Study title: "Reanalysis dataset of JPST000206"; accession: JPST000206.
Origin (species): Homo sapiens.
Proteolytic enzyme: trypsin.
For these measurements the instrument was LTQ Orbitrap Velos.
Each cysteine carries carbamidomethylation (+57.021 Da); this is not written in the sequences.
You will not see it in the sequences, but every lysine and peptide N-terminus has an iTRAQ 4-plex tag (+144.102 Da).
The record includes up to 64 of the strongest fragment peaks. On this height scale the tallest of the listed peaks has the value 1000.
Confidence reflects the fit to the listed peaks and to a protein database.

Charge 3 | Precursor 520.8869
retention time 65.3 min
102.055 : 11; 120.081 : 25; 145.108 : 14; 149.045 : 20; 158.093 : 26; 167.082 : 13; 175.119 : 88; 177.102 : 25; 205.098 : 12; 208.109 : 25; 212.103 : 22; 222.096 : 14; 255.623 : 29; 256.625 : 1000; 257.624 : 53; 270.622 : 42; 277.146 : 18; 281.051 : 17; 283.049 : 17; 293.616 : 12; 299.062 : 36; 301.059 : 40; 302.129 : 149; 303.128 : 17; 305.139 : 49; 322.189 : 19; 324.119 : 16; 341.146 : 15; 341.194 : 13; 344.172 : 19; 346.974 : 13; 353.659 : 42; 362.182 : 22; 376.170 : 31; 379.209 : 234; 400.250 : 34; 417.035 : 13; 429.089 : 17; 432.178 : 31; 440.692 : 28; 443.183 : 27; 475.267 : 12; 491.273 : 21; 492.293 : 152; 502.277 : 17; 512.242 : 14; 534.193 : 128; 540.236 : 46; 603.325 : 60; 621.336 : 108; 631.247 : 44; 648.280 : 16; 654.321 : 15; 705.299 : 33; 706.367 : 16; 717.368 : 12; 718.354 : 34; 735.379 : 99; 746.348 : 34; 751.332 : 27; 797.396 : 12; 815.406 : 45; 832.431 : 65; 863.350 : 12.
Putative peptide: CCS(+79.97)PPNELGFR (99%)
Modified residues: phosphorylation on S3 | Monoisotopic mass: 1559.6384 Da | Cleavages seen: 8 of 10 | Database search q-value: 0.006 | Protein: Histone-lysine N-methyltransferase SETD2 (SETD2, Q9BYW2) | Location: 530-540 | Residues whose order the peaks leave open: C2-P4
Ions assigned:
102.055 : 11 Imm-E; 120.081 : 25 Imm-F; 145.108 : 14 tag ion; 149.045 : 20 unassigned; 158.093 : 26 y1-NH3; 167.082 : 13 unassigned; 175.119 : 88 y1; 177.102 : 25 unassigned; 205.098 : 12 unassigned; 208.109 : 25 unassigned; 212.103 : 22 unassigned; 222.096 : 14 unassigned; 255.623 : 29 unassigned; 256.625 : 1000 unassigned; 257.624 : 53 unassigned; 270.622 : 42 unassigned; 277.146 : 18 a1; 281.051 : 17 unassigned; 283.049 : 17 unassigned; 293.616 : 12 unassigned; 299.062 : 36 unassigned; 301.059 : 40 unassigned; 302.129 : 149 unassigned; 303.128 : 17 unassigned; 305.139 : 49 b1; 322.189 : 19 y2; 324.119 : 16 unassigned; 341.146 : 15 internal-PNE; 341.194 : 13 unassigned; 344.172 : 19 unassigned; 346.974 : 13 unassigned; 353.659 : 42 unassigned; 362.182 : 22 y3-NH3; 376.170 : 31 unassigned; 379.209 : 234 y3; 400.250 : 34 unassigned; 417.035 : 13 unassigned; 429.089 : 17 unassigned; 432.178 : 31 unassigned; 440.692 : 28 unassigned; 443.183 : 27 unassigned; 475.267 : 12 y4-NH3; 491.273 : 21 unassigned; 492.293 : 152 y4; 502.277 : 17 unassigned; 512.242 : 14 unassigned; 534.193 : 128 b3-H3PO4; 540.236 : 46 y9-NH3^2; 603.325 : 60 y5-H2O; 621.336 : 108 y5; 631.247 : 44 b4-H3PO4; 648.280 : 16 unassigned; 654.321 : 15 unassigned; 705.299 : 33 unassigned; 706.367 : 16 unassigned; 717.368 : 12 y6-H2O; 718.354 : 34 y6-NH3; 735.379 : 99 y6; 746.348 : 34 unassigned; 751.332 : 27 unassigned; 797.396 : 12 unassigned; 815.406 : 45 y7-NH3; 832.431 : 65 y7; 863.350 : 12 unassigned.